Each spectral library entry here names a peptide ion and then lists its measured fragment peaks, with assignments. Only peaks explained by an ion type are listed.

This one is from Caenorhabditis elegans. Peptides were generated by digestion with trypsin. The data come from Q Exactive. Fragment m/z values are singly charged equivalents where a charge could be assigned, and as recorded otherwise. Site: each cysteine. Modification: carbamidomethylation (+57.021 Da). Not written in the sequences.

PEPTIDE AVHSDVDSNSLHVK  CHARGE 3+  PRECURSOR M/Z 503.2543
143.118(42)[a2]  147.113(31)[y1]  203.066(14)[int SD]
209.140(18)[int VH-CO]  225.098(19)[int HS]  237.135(44)[int VH]
246.182(32)[y2]  251.150(13)[int LH]  290.161(19)[b3-H2O]
308.172(52)[b3]  338.184(35)[int SLH]  340.126(33)[int HSD]
383.241(56)[y3]  395.204(13)[b4]  437.251(15)[int SLHV]
439.194(28)[int VHSD]  492.220(18)[b5-H2O]  496.325(32)[y4]
510.231(100)[b5]  581.304(85)[a6]  583.358(96)[y5]
609.300(53)[b6]  680.377(18)[y6-NH3]  697.400(48)[y6]
724.327(66)[b7]  767.409(22)[y7-NH3]  784.433(50)[y7]
793.347(16)[b8-H2O]  811.357(21)[b8]  882.436(15)[y8-NH3]
899.459(23)[y8]  1200.586(13)[y11]  1320.624(25)[y12-NH3]
1337.646(36)[y12]  1507.742(14)[p]
Certainty: near certain, 99%

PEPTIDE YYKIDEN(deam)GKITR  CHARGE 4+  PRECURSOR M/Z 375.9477
175.119(49)[y1]  186.124(11)[y3-H2O^2+]  201.123(15)[int ID-CO]
217.082(9)[int DE-CO]  229.117(18)[int ID]  245.076(9)[int DE]
276.167(40)[y2]  292.165(13)[int YK]  299.139(14)[a2]
389.250(68)[y3]  574.366(100)[y5]  689.393(66)[y6]
800.428(56)[y7-H2O]  818.435(43)[y7]  933.462(78)[y8]
1028.539(12)[y9-H2O]  1046.547(58)[y9]  1157.615(21)[y10-NH3]
1174.641(49)[y10]  1319.682(8)[y11-H2O]  1337.700(20)[y11]
Certainty: near certain, 99%

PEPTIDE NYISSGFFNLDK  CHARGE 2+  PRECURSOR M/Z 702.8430
147.113(4)[y1]  201.123(3)[int IS]  205.097(2)[int GF]
228.133(3)[int NL]  250.118(100)[a2]  261.087(2)[b2-NH3]
262.142(5)[y2]  278.113(40)[b2]  373.186(4)[b3-H2O]
374.171(4)[b3-NH3]  375.226(5)[y3]  391.197(23)[b3]
472.240(2)[y4-NH3]  489.267(11)[y4]  636.337(8)[y5]
783.400(2)[y6]  840.426(11)[y7]  927.456(14)[y8]
997.471(3)[y9-NH3]  1014.488(63)[y9]  1127.571(33)[y10]
Certainty: near certain, 99%